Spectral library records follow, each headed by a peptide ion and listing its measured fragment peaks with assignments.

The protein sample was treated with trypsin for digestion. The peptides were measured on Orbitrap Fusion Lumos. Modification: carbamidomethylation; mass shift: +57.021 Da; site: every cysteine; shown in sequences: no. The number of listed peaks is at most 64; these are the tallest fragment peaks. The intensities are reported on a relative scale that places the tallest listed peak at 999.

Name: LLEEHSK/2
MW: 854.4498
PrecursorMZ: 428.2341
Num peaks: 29
98.98 373
110.07 314 immonium H
120.08 101
129.10 167 y1-H2O
147.11 132 y1
151.70 91
163.77 95
172.45 98
178.28 148
199.18 999 a2
208.95 258
225.10 127 internal HS
227.18 186 b2
234.14 110 y2
253.29 103
266.87 95
267.11 188 internal EH
371.21 358 y3
378.14 164 internal EEH-H2O
396.15 335 internal EEH
482.23 228 y4-H2O
483.18 142
500.25 294 y4
544.42 123
566.77 123
593.26 132
611.28 394 y5-H2O
629.29 841 y5
742.38 508 y6
Estimated confidence: 0.99

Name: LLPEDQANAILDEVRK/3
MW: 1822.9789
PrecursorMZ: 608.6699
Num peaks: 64
147.11 78 y1
157.13 140 internal AI-CO
173.13 46
185.13 84 internal AI
199.11 187 internal PE-CO
199.18 733 a2
201.12 76 internal LD-CO
227.10 202 internal PE
227.18 205 b2
229.12 58 internal LD
244.09 117 internal DQ
260.20 47
303.21 79 y2
323.19 50
342.13 194 internal PED
357.18 126
359.16 48
364.15 57
379.73 121
402.28 151 y3
436.27 58
470.19 159 internal PEDQ
471.79 58
485.29 48
504.32 216
517.28 66
531.33 153 y4
533.28 555 y14+++
541.23 111 internal PEDQA
564.83 48 y10++
615.35 48
620.34 74 y11-NH3++
628.34 129 y5-H2O
628.85 76 y11++
630.36 68
633.36 50
638.25 69
645.37 664
656.25 289
686.37 289 y12++
702.46 59
709.29 85
710.27 60
726.36 65
727.29 410
741.43 111 y6-H2O
746.45 145
750.89 264 y13++
758.45 779
790.41 50 y14-H2O++
790.90 118 y14-NH3++
799.41 999 y14++
812.38 56
840.37 239
859.53 103
871.54 220
942.57 267
953.45 56
1031.61 100
1057.60 320 y9
1128.63 284 y10
1256.70 90 y11
1371.72 165 y12
1500.79 48
Estimated confidence: 0.99

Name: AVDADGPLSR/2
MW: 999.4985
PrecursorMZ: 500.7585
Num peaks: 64
115.09 17
120.08 80
129.10 113
130.09 23
136.08 90
143.12 817 a2
147.11 53
155.12 18
159.08 85 internal DA-CO
169.10 18
171.11 322 b2
175.12 153 y1
178.28 21
187.07 57 internal DA
187.11 20 internal VD-CO
199.18 156
201.12 19 internal LS
215.10 47 internal VD
219.12 36
227.18 78
228.13 19
240.13 21
245.12 18 y2-NH3
258.15 22 a3
262.15 39 y2
271.18 19
286.14 195 b3
302.10 19 internal DAD
314.14 25
330.67 70
333.19 20
340.65 23
360.20 19
370.17 21
370.66 22
434.24 40
455.26 19 y4-NH3
470.23 21
472.29 91 y4
512.28 30 y5-NH3
529.31 743 y5
563.28 33
564.29 18
586.28 21
603.81 18
624.31 20
644.34 294 y6
660.33 289
673.33 17
709.32 28
715.38 270 y7
734.35 17
751.38 25
752.38 31
753.38 52
757.35 25
774.38 168
775.37 28
785.35 20
812.39 45 y8-H2O
813.38 36
830.40 999 y8
887.46 24
898.43 20
Estimated confidence: 0.99